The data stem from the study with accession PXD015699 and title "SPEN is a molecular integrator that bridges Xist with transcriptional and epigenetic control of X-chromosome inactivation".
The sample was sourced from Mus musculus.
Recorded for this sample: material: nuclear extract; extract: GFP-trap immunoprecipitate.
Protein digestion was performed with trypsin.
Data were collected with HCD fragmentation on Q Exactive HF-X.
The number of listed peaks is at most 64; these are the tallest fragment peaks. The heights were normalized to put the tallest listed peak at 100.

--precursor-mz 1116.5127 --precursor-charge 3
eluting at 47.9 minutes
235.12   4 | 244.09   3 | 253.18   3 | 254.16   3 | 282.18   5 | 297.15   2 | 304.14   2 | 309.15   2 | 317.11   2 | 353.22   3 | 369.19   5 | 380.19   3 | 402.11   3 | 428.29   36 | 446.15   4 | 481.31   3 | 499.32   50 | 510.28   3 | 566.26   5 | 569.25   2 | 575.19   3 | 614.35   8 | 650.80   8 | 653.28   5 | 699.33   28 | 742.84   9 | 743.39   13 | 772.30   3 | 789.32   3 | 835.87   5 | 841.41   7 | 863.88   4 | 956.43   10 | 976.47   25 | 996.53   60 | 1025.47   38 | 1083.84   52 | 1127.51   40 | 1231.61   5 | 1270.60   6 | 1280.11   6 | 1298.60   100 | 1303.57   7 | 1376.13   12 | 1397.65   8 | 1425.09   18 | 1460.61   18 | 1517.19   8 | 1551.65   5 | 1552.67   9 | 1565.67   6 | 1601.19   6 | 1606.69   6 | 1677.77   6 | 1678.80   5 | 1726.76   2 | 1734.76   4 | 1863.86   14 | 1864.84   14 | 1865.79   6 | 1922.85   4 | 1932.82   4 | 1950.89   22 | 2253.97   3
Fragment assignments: 235.12 int(PH), 244.09 int(NE), 254.16 int(RP), 282.18 int(API), 297.15 int(PAQ), 309.15 int(PPN), 317.11 b3, 353.22 int(APIA), 380.19 int(PPNA), 402.11 int(PHS(ph)), 428.29 y4, 446.15 b4, 499.32 y5, 566.26 int(PPNAGE), 569.25 int(PGVEDA), 575.19 b5, 614.35 y6, 650.80 y12²⁺, 699.33 y13²⁺, 742.84 y14²⁺, 743.39 y7, 772.30 b7-NH3, 789.32 b7, 835.87 y16²⁺, 976.47 y20-H3PO4²⁺, 996.53 y10, 1025.47 y20²⁺, 1083.84 prec-H3PO4³⁺, 1127.51 b22-H3PO4²⁺, 1270.60 a12, 1280.11 y25²⁺, 1298.60 b12, 1376.13 b27-H3PO4²⁺, 1397.65 y13, 1425.09 b27²⁺, 1460.61 b28²⁺, 1565.67 b30²⁺, 1601.19 b31²⁺, 1677.77 b16, 1863.86 b18, 1950.89 b19
Peptide call: SDNEETLGRPAQPPNAGESPHS(ph)PGVEDAPIAK
Estimated probability: 99%
Mods: phosphorylation on S22 | Molecular formula: C137H216N41O55P | Matched intensity: 84% | Observed mass: 3346.516 Da | Residues whose order the peaks leave open: S1-N3, T6-L7, G8-Q12, P13-A16, G17-E18, H21-S22, P23-V25, P29-I30